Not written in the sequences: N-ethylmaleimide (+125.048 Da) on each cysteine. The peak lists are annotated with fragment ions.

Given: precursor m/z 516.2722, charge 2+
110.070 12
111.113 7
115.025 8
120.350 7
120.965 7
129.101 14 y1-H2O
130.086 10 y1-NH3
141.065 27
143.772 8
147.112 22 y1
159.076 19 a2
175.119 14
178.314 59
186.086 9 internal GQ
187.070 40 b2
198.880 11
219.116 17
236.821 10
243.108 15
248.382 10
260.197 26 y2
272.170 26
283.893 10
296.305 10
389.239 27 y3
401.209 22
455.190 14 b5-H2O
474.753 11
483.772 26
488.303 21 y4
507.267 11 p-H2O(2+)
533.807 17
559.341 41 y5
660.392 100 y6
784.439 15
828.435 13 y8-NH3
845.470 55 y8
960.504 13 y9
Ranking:
#1 ADGQTAVEIK | 99%
Modifications: none
Calculated monoisotopic mass: 1030.5295 Da
Precursor mass error: +0.3 ppm
Explained intensity: 56%
Backbone bonds with an ion: 8 of 9
Precursor neutral mass: 1030.530 Da
Cleavage: one end was not made by the enzyme

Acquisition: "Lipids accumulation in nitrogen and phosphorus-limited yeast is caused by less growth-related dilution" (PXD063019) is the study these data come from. The study covers Yarrowia lipolytica and Rhodotorula toruloides. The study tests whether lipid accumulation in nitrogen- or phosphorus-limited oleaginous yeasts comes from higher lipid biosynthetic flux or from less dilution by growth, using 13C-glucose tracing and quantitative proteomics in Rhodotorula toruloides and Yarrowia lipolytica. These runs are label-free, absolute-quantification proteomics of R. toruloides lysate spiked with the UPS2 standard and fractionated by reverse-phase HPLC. Sample details: strain: IFO0880; material: cells; method: label-free data-dependent acquisition, Orbitrap Fusion Lumos. The protein sample was treated with trypsin for digestion. The data were collected using HCD fragmentation.